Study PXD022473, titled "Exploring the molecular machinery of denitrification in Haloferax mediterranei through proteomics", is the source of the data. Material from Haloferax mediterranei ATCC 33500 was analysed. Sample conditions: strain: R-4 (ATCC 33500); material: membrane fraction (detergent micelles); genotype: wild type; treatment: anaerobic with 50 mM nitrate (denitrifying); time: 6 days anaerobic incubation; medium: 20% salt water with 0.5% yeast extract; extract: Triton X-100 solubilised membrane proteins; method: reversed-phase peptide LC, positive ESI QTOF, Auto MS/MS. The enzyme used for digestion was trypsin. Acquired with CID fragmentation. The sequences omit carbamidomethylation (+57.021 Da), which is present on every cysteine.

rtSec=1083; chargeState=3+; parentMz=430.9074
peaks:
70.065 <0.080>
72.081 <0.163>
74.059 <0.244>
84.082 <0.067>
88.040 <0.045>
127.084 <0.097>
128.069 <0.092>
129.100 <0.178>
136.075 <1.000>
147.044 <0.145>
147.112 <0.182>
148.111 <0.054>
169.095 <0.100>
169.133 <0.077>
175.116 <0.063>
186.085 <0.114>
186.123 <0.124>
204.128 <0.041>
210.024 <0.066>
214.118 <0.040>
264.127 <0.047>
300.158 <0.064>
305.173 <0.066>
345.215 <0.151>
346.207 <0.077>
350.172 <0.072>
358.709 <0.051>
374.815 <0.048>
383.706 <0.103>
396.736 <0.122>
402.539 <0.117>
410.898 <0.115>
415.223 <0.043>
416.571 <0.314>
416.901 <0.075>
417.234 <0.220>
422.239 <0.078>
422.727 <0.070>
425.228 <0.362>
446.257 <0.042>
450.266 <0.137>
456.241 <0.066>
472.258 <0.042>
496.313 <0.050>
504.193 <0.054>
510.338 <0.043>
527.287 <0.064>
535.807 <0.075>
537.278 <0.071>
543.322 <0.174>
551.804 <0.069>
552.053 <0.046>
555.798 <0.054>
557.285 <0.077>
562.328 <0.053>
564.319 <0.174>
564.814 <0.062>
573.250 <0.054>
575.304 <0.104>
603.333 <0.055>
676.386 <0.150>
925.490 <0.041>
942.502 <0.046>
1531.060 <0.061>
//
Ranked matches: {"YGK(carb)PVKETPTK": "50%", "YGKPVK(carb)ETPTK": "35%"}
Precursor neutral mass: 1289.700 Da
Ions assigned (best match): P immonium = 70.065 | V immonium = 72.081 | y1 2+ = 74.059 | y1-H2O = 129.100 | Y immonium = 136.075 | y1 = 147.112 | y3 = 345.215 | b6 2+ = 358.709 | precursor-NH3 3+ = 425.228 | y4 = 446.257 | y8 2+ = 450.266 | KETP internal = 456.241 | y9 2+ = 535.807 | y5-H2O = 557.285 | y10 2+ = 564.319 | y5 = 575.304